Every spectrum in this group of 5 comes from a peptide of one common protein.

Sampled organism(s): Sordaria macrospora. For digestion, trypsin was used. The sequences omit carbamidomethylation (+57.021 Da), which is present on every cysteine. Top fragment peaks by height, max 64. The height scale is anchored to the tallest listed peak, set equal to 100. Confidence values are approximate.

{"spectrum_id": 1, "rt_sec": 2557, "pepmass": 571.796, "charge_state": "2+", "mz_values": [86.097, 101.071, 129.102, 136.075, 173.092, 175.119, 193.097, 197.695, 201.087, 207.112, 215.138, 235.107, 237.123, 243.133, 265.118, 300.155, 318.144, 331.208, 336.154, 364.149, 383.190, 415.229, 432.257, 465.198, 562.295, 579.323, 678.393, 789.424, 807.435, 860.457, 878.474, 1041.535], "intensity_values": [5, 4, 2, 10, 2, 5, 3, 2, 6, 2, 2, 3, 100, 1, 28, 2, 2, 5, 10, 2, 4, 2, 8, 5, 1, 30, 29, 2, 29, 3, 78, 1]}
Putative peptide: TYAEVFTGVR
Reliability: secure, 99%
Competing matches: -
Peak identities:
  136.075 immonium Y
  173.092 internal-AE-28
  175.119 y1
  201.087 internal-AE
  207.112 internal-YA-28
  235.107 internal-YA
  237.123 a2
  265.118 b2
  300.155 internal-AEV
  318.144 b3-18
  331.208 y3
  336.154 b3
  364.149 internal-YAE
  415.229 y4-17
  432.257 y4
  465.198 b4
  562.295 y5-17
  579.323 y5
  678.393 y6
  789.424 y7-18
  807.435 y7
  860.457 y8-18
  878.474 y8
  1041.535 y9

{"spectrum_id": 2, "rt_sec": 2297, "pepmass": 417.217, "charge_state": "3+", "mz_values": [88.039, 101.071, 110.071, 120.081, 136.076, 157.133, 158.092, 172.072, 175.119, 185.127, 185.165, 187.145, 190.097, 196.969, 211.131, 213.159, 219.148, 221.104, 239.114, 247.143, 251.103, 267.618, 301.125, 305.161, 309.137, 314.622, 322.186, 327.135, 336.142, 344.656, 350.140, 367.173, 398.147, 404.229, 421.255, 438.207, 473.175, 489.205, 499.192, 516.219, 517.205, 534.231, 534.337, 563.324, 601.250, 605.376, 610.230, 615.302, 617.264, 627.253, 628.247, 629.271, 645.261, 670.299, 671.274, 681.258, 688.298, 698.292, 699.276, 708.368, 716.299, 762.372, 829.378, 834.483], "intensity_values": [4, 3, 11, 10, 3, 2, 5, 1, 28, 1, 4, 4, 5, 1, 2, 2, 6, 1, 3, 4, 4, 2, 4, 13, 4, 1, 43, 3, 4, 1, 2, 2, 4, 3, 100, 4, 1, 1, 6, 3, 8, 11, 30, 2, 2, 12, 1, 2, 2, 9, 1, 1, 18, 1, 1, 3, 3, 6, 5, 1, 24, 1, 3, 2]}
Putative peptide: DYHTQALVFR
Reliability: secure, 99%
Competing matches: -
Peak identities:
  88.039 a1
  101.071 immonium Q
  110.071 immonium H
  120.081 immonium F
  136.076 immonium Y
  157.133 internal-AL-28
  158.092 y1-17
  175.119 y1
  185.127 internal-AL
  185.165 internal-LV-28
  211.131 y3(2+)
  213.159 internal-LV
  219.148 internal-VF-28
  221.104 internal-HT-18
  239.114 internal-HT
  247.143 internal-VF
  251.103 a2
  305.161 y2-17
  314.622 b5-17(2+)
  322.186 y2
  350.140 b6-17(2+)
  367.173 internal-HTQ
  398.147 b3-18
  404.229 y3-17
  421.255 y3
  438.207 internal-HTQA
  489.205 a4
  499.192 b4-18
  517.205 b4
  534.337 y4
  605.376 y5
  617.264 a5
  627.253 b5-18
  645.261 b5
  698.292 b6-18
  699.276 b6-17
  716.299 b6
  829.378 b7
  834.483 y7

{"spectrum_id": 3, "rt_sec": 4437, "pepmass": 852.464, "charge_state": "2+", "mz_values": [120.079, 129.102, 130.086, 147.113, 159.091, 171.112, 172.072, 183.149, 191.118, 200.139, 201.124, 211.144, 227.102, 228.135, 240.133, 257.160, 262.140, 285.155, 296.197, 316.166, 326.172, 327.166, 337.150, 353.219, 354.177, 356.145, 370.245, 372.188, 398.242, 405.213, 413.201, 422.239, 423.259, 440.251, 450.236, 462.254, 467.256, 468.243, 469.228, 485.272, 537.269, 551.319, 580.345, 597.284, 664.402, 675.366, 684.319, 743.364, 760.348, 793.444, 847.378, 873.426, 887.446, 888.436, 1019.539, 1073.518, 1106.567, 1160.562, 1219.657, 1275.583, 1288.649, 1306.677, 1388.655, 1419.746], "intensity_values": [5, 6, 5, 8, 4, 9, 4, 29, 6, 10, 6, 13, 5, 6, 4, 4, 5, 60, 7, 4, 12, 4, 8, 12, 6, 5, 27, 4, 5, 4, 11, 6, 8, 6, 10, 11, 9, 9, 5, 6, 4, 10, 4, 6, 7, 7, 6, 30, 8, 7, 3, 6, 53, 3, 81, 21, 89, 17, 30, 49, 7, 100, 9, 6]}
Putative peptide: LGNISLSPEELQYLK
Reliability: secure, 99%
Competing matches: -
Peak identities:
  129.102 y1-18
  130.086 y1-17
  147.113 y1
  171.112 b2
  172.072 internal-GN
  200.139 internal-NI-28
  201.124 internal-IS
  227.102 internal-PE
  228.135 internal-NI
  257.160 a3
  285.155 b3
  356.145 internal-PEE
  370.245 a4
  372.188 internal-GNIS
  398.242 b4
  405.213 internal-LQY
  423.259 y3
  467.256 b5-18
  468.243 b5-17
  469.228 internal-PEEL
  485.272 b5
  551.319 y4
  580.345 b6-18
  597.284 internal-PEELQ
  664.402 y5
  760.348 internal-PEELQY
  793.444 y6
  1019.539 y8
  1106.567 y9
  1219.657 y10
  1306.677 y11
Another precursor seems to contribute: FAPLNSWPDNVSLDK/2 at m/z 851.92, with y2 262.140, b3 316.166, y4 462.254, y6 675.366, y8 887.446, y9 1073.518, y10 1160.562

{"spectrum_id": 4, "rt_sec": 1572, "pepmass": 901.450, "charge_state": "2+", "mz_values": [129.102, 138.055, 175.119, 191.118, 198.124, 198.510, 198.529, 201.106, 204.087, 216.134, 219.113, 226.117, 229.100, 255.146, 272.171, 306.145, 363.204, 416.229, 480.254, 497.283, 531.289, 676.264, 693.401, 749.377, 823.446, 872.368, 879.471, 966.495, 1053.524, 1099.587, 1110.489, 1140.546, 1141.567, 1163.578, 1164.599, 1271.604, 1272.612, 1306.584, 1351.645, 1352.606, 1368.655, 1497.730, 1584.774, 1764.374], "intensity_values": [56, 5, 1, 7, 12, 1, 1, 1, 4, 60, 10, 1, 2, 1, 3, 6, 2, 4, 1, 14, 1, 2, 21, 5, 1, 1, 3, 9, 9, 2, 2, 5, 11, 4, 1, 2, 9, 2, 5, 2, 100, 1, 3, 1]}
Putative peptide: AFSKPMSSSGEPVPQPR
Reliability: secure, 99%
Competing matches: -
Peak identities:
  175.119 y1
  191.118 a2
  198.124 internal-PQ-28
  201.106 b2-18
  216.134 internal-SK
  219.113 b2
  226.117 internal-PQ
  229.100 internal-PM
  255.146 y2-17
  272.171 y2
  306.145 b3
  363.204 internal-FSK
  416.229 b4-18
  480.254 y4-17
  497.283 y4
  531.289 b5
  693.401 y6
  749.377 b7
  879.471 y8
  966.495 y9
  1053.524 y10
  1140.546 y11
  1271.604 y12
  1351.645 y13-17
  1368.655 y13

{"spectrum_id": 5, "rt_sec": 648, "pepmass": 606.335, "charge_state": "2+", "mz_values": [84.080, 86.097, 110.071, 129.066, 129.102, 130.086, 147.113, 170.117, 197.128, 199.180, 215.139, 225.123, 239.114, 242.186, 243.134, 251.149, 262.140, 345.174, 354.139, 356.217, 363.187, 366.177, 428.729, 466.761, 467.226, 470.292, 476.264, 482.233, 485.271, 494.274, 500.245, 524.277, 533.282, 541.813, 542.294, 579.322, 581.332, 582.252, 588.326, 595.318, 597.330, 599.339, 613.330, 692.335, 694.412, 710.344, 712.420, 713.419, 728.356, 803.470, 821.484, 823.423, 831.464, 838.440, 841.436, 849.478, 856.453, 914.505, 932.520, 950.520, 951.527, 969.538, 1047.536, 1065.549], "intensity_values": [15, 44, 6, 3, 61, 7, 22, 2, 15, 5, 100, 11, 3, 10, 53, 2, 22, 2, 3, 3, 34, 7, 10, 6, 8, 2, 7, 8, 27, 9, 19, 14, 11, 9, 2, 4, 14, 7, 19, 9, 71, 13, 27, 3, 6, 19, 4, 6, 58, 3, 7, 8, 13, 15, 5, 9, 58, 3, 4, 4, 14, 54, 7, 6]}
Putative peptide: EIIKDLHTDK
Reliability: secure, 99%
Competing matches: -
Peak identities:
  84.080 immonium K-17
  86.097 immonium L/I
  110.071 immonium H
  129.102 y1-18
  130.086 y1-17
  147.113 y1
  215.139 a2
  225.123 b2-18
  239.114 internal-HT
  242.186 internal-IK
  243.134 b2
  251.149 internal-LH
  262.140 y2
  345.174 y3-18
  354.139 internal-HTD
  356.217 b3
  363.187 y3
  366.177 internal-DLH
  428.729 y7(2+)
  466.761 b8-18(2+)
  467.226 internal-DLHT
  476.264 y8-18(2+)
  482.233 y4-18
  485.271 y8(2+)
  494.274 internal-KDLH
  500.245 y4
  524.277 b9-18(2+)
  533.282 b9(2+)
  541.813 y9(2+)
  581.332 b5-18
  595.318 y5-18
  597.330 parent-18(2+)
  599.339 b5
  613.330 y5
  694.412 b6-18
  710.344 y6-18
  712.420 b6
  728.356 y6
  821.484 a7
  831.464 b7-18
  838.440 y7-18
  849.478 b7
  856.453 y7
  932.520 b8-18
  950.520 b8
  951.527 y8-18
  969.538 y8
  1047.536 b9-18
  1065.549 b9

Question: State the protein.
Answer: nicotinate phosphoribosyltransferase (SMACR_01330, A0A8S8ZW58).

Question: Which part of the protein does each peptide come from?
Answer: LGNISLSPEELQYLK (67-81), DYHTQALVFR (188-197), AFSKPMSSSGEPVPQPR (286-302), EIIKDLHTDK (318-327), TYAEVFTGVR (328-337).

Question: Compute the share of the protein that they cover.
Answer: Covered residues: 62/477 (13%).